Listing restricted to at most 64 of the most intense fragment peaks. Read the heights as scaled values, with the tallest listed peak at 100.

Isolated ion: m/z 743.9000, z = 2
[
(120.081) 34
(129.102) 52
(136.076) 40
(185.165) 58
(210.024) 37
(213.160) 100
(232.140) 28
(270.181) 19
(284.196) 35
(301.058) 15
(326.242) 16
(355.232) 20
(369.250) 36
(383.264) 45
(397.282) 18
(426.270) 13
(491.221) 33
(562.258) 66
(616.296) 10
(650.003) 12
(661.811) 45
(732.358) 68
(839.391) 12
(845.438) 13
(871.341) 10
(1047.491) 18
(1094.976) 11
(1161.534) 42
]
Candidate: VLLNSDIAVAGSDGR [confident]
Formula: C62H107N19O23
Error: +4.5 ppm
Intensity explained: 55%
Bonds covered: 8 of 14
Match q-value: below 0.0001
Organism: Caenorhabditis elegans
Precursor neutral mass: 1485.785 Da
Explained peaks:
185.165	a2
213.160	b2
232.140	y2
284.196	int. IAV
326.242	b3
355.232	int. IAVA
491.221	y5
562.258	y6
732.358	y8
845.438	y9
1047.491	y11
1161.534	y12

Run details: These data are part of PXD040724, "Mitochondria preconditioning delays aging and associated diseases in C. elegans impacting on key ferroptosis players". Material from Caenorhabditis elegans was analysed. Conditions of this sample: material: whole worms; extract: tryptic digest of worm lysate. Digestion: trypsin. Instrument: Q Exactive.